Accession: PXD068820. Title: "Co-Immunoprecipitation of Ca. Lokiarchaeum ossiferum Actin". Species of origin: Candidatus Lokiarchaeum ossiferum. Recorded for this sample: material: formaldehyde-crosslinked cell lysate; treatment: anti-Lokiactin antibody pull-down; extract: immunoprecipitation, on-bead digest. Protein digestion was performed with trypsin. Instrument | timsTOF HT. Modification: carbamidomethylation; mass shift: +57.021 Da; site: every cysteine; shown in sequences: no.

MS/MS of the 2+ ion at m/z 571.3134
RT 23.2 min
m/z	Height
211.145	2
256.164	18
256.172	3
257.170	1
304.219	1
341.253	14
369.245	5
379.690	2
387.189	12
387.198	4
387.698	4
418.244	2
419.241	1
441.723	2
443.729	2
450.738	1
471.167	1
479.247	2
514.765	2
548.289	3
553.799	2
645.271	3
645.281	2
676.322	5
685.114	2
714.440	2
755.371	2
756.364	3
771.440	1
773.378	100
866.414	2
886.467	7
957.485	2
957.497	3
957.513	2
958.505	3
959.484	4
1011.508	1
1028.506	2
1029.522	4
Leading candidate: LAAIPEEDRK (0.99)
Modifications: none; Formula: C49H84N14O17; Theoretical neutral mass: 1140.6139 Da; Mass error: -1.4 ppm; Share of listed intensity explained: 77%; Bond coverage: 6 of 9; Species: Candidatus Lokiarchaeum; Precursor neutral mass: 1140.612 Da; Order not shown by the fragments: D8-K10
Annotated peaks:
* 773.378 = y6
* 256.164 = b3
* 341.253 = a4
* 387.189 = y6++
* 886.467 = y7
* 676.322 = y5
* 369.245 = b4
* 958.505 = y8 isotope
* 756.364 = y6-NH3
* 957.497 = y8
* 755.371 = y6-H2O
* 418.244 = y3
* 443.729 = y7++
* 479.247 = y8++
* 514.765 = y9++
* 471.167 = internal PEED
* 1011.508 = y9-NH3